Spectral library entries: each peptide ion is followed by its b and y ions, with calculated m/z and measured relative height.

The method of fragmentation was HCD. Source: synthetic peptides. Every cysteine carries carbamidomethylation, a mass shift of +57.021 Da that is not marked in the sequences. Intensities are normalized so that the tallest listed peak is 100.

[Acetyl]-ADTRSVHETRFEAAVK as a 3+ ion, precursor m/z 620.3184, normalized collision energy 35
147.113   52 y1 / 246.181   14 y2 / 317.218   2 y3 / 330.130   1 b3 /
388.255   4 y4 / 405.199   3 b7++ / 461.261   20 y8++ / 469.720   2 b8++ /
486.231   3 b4 / 525.783   1 y9++ / 573.263   2 b5 / 594.312   1 y10++ /
598.294   5 b10++ / 643.846   4 y11++ / 664.366   2 y6 / 671.829   2 b11++ /
672.331   10 b6 / 687.362   3 y12++ / 736.350   26 b12++ / 771.868   36 b13++ /
807.387   100 b14++ / 809.390   5 b7 / 856.921   30 b15++ / 938.433   8 b8 /
1050.558   2 y9

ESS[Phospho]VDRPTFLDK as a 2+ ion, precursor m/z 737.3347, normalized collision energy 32
147.113   68 y1 / 217.082   4 b2 / 262.140   100 y2 / 375.224   29 y3 /
438.751   15 y7++ / 496.264   7 y8++ / 522.292   14 y4 / 545.798   18 y9++ /
629.297   4 y10++ / 720.393   30 y6 / 876.494   23 y7 / 991.521   20 y8 /
1090.589   15 y9 / 1327.557   4 b11

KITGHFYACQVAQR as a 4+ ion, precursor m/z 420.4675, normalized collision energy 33
175.119   33 y1 / 187.611   2 y3++ / 242.186   2 b2 / 269.161   2 b5++ /
303.178   17 y2 / 342.695   8 b6++ / 374.215   100 y3 / 424.227   14 b7++ /
459.745   22 b8++ / 473.283   23 y4 / 537.314   9 b5 / 539.761   8 b9++ /
601.342   2 y5 / 603.790   2 b10++ / 684.383   5 b6 / 847.446   2 b7 /
918.483   5 b8 / 1078.514   1 b9

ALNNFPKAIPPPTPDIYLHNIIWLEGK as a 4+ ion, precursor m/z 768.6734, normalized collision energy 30
147.113   5 y1 / 185.128   16 b2 / 204.134   26 y2 / 299.171   5 b3 /
333.177   16 y3 / 393.219   11 b7++ / 413.214   6 b4 / 428.737   10 b8++ /
446.261   17 y4 / 485.279   4 b9++ / 533.806   9 b10++ / 555.309   14 y9++ /
560.283   33 b5 / 570.979   6 y14+++ / 582.332   3 b11++ / 611.851   4 y10++ /
632.340   29 y5 / 637.012   5 y16+++ / 657.336   5 b6 / 669.363   56 y17+++ /
693.382   4 y11++ / 701.714   78 y18+++ / 745.424   17 y6 / 749.924   11 y12++ /
785.430   19 b7 / 787.422   2 b15++ / 807.438   4 y13++ / 855.964   48 y14++ /
856.468   100 b8 / 858.508   11 y7 / 906.488   11 y15++ / 955.015   38 y16++ /
963.188   4 y25+++ / 969.552   89 b9 / 972.551   19 y8 / 1003.541   70 y17++ /
1050.568   2 b19++ / 1052.067   41 y18++ / 1066.604   2 b10 / 1109.610   14 y9 /
1222.694   5 y10 / 1385.758   5 y11 / 1710.921   2 y14

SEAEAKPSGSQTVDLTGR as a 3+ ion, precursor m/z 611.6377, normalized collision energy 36
175.119   13 y1 / 217.082   94 b2 / 232.140   8 y2 / 288.119   20 b3 /
333.188   33 y3 / 417.162   6 b4 / 446.272   27 y4 / 488.199   7 b5 /
609.310   19 y12++ / 616.294   2 b6 / 673.357   15 y13++ / 708.876   4 y14++ /
800.378   2 b8 / 808.916   7 y16++ / 857.400   9 b9 / 889.474   6 y8 /
944.432   3 b10 / 976.506   5 y9 / 1033.527   11 y10 / 1120.559   12 y11 /
1217.612   100 y12 / 1345.707   2 y13 / 1387.634   2 b14